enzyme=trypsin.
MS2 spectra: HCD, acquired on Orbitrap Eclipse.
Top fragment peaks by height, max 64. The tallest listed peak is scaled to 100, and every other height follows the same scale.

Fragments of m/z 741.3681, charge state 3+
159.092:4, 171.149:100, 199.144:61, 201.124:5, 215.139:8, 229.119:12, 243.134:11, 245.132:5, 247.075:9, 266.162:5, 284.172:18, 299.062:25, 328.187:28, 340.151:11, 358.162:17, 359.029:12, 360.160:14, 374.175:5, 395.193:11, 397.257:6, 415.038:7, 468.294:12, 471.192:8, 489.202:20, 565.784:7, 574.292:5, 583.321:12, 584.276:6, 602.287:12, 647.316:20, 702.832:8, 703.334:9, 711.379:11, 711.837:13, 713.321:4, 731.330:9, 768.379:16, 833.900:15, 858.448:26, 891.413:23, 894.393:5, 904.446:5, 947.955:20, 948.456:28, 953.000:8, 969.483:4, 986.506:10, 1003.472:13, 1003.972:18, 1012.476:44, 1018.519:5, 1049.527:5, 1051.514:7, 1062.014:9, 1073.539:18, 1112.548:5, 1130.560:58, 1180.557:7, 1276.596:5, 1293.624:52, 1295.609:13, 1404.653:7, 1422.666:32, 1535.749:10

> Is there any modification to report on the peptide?
Negative.

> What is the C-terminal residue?
Lysine, i.e. K.

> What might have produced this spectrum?
VVELDMLEYGSQFQDALHK [firm, 99%]

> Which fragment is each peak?
a2 = 171.149 | b2 = 199.144 | int(VE-CO) = 201.124 | int(EL-CO) = 215.139 | int(VE) = 229.119 | int(EL) = 243.134 | int(ML) = 245.132 | int(DM) = 247.075 | y2-H2O = 266.162 | y2 = 284.172 | b3 = 328.187 | int(ELD-H2O) = 340.151 | int(ELD) = 358.162 | int(LDM) = 360.160 | int(MLE) = 374.175 | y3 = 397.257 | y4 = 468.294 | int(ELDM) = 489.202 | y10++ = 565.784 | y5 = 583.321 | y11++ = 647.316 | y12-H2O++ = 702.832 | y12-H2O++ M+1 = 703.334 | y6 = 711.379 | y12++ = 711.837 | y13++ = 768.379 | y14++ = 833.900 | y7 = 858.448 | y15++ = 891.413 | y16++ = 947.955 | y16++ M+1 = 948.456 | y8-NH3 = 969.483 | y8 = 986.506 | y17-H2O++ = 1003.472 | y17-NH3++ = 1003.972 | y17++ = 1012.476 | y18++ = 1062.014 | y9 = 1073.539 | y10-H2O = 1112.548 | y10 = 1130.560 | y11-NH3 = 1276.596 | y11 = 1293.624 | y12-H2O = 1404.653 | y12 = 1422.666 | y13 = 1535.749

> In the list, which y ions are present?
y2, y3, y4, y5, y6, y7, y8, y9, y10, y11, y12, y13, y14, y15, y16, y17 and y18.

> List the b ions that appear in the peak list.
b2 and b3.

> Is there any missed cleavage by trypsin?
No site was missed.